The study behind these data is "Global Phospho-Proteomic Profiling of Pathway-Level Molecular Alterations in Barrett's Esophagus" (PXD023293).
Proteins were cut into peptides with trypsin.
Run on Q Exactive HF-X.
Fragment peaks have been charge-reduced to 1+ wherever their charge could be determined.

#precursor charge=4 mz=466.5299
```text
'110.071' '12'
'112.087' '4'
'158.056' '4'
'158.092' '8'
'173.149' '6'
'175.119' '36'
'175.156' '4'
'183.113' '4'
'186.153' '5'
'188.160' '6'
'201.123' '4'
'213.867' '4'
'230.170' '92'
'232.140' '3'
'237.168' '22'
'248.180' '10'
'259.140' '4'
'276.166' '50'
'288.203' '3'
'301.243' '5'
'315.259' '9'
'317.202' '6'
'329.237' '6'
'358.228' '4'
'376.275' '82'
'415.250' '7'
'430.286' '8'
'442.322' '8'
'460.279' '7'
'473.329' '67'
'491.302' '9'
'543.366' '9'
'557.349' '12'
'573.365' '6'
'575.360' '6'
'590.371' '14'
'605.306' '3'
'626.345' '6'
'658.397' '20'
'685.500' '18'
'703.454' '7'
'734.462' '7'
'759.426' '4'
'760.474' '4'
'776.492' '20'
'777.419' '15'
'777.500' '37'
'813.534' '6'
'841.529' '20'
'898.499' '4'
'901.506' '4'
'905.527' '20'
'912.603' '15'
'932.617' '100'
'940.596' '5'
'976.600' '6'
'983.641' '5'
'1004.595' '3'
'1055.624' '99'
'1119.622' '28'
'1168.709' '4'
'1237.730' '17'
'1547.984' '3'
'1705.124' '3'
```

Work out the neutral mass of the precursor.
1862.090 Da, calculated as (m/z − 1.00728) × 4.

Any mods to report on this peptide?
Yes. Modification list: a TMT 6/10/11-plex tag on the N-terminus, oxidation on M1, a TMT 6/10/11-plex tag on K2 and a TMT 6/10/11-plex tag on K11.

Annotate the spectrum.
y(1) +K(tmt) = 376.275 | y(2) +P = 473.329 | y(2)^2+ = 237.168 | b(2) +(tmt)-M(ox)K(tmt) = 734.462 | b(4) +GN = 905.527 | b(5) +V = 1004.595 | b(6) +D = 1119.622 | b(4)-CH4SO = 841.529 | b(5)-CH4SO = 940.596 | b(6)-CH4SO = 1055.624 | b(7)-CH4SO = 1168.709 | a(5) = 976.600 | tag ion = 230.170

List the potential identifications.
(tmt)-M(ox)K(tmt)GNVDISAPK(tmt) (very high, 99%)